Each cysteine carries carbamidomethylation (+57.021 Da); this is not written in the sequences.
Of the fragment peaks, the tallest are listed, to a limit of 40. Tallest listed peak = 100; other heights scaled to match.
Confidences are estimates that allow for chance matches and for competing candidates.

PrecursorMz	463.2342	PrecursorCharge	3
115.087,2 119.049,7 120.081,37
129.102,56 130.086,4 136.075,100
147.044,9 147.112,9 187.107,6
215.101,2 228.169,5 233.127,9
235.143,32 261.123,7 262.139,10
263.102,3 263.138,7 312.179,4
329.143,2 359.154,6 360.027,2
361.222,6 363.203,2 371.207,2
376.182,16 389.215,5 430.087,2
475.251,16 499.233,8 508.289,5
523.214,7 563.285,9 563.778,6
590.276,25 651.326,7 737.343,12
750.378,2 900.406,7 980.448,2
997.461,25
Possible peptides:
* YVKPYFDVNDK, probability 99%
Modifications: none
Mass error: -0.9 ppm
Intensity explained: 90%
Bond coverage: 9 of 10
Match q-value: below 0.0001
Protein match: Bleomycin hydrolase (100117484, A0A7M7H9Q7)
Order taken from the database: Y1-V2
Peak labels: immonium F 120.081; y1-H2O+ 129.102; y1-NH3+ 130.086; immonium Y 136.075; y1+ 147.112; internal-DV-CO 187.107; internal-DV 215.101; internal-VK 228.169; internal-PY-CO 233.127; a2+ 235.143; internal-PY 261.123; y2+ 262.139; internal-FD 263.102; b2+ 263.138; internal-DVN 329.143; y3-NH3+ 359.154; y3+ 376.182; internal-KPY 389.215; y4+ 475.251; y8++ 499.233; internal-PYFD 523.214; y9++ 563.285; b9++ 563.778; y5+ 590.276; y6+ 737.343; y7+ 900.406; y8+ 997.461

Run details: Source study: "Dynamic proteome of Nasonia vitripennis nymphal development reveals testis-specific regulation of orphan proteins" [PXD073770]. Source species: Nasonia vitripennis. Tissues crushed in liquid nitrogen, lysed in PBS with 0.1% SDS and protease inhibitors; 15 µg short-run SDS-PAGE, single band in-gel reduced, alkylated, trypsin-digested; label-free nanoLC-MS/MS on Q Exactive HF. Enzyme: trypsin. These spectra were measured on Q Exactive HF.